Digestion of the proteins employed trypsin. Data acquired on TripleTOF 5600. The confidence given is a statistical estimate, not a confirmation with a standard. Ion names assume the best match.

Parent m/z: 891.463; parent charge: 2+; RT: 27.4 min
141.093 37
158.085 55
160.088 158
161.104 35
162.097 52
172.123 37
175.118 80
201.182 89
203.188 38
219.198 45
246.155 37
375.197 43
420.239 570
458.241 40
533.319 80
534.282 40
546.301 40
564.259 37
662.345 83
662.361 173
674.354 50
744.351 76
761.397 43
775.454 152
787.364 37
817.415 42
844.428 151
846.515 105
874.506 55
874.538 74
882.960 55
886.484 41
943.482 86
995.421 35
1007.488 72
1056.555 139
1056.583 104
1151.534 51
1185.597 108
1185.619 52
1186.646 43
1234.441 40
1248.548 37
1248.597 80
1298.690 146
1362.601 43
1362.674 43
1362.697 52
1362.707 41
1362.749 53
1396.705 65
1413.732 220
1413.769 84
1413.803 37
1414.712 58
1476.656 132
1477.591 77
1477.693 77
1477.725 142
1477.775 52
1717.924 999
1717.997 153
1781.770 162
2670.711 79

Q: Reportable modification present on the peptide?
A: Affirmative: an iTRAQ 8-plex tag on the N-terminus and oxidation on M6.

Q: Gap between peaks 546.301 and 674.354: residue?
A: The spacing of 128.053 matches glutamine (Q), whose residue mass is 128.059.

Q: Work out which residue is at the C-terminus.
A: R = arginine.

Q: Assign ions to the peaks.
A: y1 (175.118), y5 (546.301), y6 (674.354), y7 (761.397), y9 (1007.488), y12 (1362.707), b1 (420.239), b2 (533.319), b3 (662.361), b4 (775.454), b5 (874.506), y4-NH3 (458.241), y7-NH3 (744.351), y8-CH4SO (844.428), y10-CH4SO (1056.583), y11-CH4SO (1185.619), a5 (846.515), prec-NH3²⁺ (882.960)

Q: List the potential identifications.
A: (itraq8)-DIELVM(ox)SQANVSR
Estimated probability: 99%

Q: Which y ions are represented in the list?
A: y1, y5, y6, y7, y9 and y12.